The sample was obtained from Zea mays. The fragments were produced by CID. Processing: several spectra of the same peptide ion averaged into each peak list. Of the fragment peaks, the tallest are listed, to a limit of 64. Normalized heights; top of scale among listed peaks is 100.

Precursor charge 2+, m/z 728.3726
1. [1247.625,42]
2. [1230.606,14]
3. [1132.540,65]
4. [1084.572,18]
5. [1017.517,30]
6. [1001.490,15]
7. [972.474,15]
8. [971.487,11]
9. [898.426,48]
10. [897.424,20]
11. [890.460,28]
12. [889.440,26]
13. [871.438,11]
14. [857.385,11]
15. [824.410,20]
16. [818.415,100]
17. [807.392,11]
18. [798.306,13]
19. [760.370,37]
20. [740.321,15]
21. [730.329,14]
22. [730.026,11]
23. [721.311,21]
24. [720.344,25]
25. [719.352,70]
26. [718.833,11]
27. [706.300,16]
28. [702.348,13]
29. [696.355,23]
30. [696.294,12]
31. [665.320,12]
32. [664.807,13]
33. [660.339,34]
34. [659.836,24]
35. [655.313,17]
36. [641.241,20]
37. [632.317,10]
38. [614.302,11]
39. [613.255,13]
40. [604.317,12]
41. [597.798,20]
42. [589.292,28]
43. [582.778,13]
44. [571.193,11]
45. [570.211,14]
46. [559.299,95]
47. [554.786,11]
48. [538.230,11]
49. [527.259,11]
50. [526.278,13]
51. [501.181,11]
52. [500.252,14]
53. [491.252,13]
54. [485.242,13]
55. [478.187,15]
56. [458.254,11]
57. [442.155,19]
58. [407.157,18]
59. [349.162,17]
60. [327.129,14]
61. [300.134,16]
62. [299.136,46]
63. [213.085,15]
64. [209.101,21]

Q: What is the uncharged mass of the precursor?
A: From (m/z − 1.00728) × 2 we get 1454.731 Da.

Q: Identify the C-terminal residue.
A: Lysine (K).

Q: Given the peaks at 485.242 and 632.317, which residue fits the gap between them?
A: Delta = 147.075; match: phenylalanine (F) (residue mass 147.068).

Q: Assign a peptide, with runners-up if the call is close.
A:
1. HAYIFQHPLSDK - confident, 99%

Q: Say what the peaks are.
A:
b2	209.101
y3	349.162
b4	485.242
IFQH internal	526.278
y5	559.299
b10-NH3++	589.292
b10++	597.798
a5	604.317
b5-H2O	614.302
b5	632.317
b11++	655.313
y11++	659.836
y11++ iso1	660.339
y6	696.355
precursor-H2O++	719.352
b6	760.370
y7-NH3	807.392
y7	824.410
b7	897.424
y8	971.487
y9	1084.572
y10-NH3	1230.606
y10	1247.625